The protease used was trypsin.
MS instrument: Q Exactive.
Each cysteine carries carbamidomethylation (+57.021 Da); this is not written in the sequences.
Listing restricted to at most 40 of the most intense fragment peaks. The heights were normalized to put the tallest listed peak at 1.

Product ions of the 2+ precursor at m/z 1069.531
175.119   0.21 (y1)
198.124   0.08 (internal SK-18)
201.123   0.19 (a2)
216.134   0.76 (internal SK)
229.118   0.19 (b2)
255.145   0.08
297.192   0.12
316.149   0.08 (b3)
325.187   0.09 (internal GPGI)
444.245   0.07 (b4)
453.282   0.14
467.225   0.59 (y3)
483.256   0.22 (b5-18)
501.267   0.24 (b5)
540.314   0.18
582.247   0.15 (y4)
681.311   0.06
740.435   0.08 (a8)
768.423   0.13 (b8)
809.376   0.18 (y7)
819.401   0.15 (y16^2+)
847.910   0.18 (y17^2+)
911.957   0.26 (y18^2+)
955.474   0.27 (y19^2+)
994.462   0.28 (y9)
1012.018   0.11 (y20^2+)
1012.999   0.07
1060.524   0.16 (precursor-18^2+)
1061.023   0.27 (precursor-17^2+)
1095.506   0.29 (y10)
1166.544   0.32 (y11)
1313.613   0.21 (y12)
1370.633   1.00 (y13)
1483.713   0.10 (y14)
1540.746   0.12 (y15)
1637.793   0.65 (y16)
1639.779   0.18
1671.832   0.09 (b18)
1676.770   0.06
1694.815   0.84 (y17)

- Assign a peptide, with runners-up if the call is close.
  DISKGPGIGFATGQGAVDYER
Conf.: high, 99%

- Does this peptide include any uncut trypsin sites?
  Yes, 1; the enzyme did not cut after K4.

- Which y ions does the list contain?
  y1, y3, y4, y7, y9, y10, y11, y12, y13, y14, y15, y16, y17, y18, y19 and y20.